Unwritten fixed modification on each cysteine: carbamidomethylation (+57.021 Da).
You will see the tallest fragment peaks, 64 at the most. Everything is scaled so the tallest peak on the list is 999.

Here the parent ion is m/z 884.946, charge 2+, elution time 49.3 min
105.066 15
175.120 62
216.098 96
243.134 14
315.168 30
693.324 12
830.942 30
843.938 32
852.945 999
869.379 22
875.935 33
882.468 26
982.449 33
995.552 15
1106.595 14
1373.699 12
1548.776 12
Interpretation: SQVTNYLGIEWM[+15.9949]RR
Match confidence: strong
Runners-up: none close
Modifications: oxidation on M12
Cleavages seen: 4 of 13
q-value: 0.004
Source protein: Glycine amidinotransferase, mitochondrial (GATM, P50440)
Position in protein: 270-283
Residues the ladder does not order: S1-Q2, T4-Y6, L7-R13
Assignments: {"precursor-CH4SO++": 852.95, "b2+": 216.10, "y1+": 175.12, "precursor-H2O++": 875.94, "b3+": 315.17, "b6+": 693.32}

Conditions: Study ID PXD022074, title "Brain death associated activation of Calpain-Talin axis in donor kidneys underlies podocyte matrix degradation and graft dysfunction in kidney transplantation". The sample was sourced from Homo sapiens. Sample details: run type: fraction series; material: kidney cortex biopsy, pooled; fraction: gel slice 14. Proteolysis: trypsin. For these measurements the instrument was Q Exactive HF.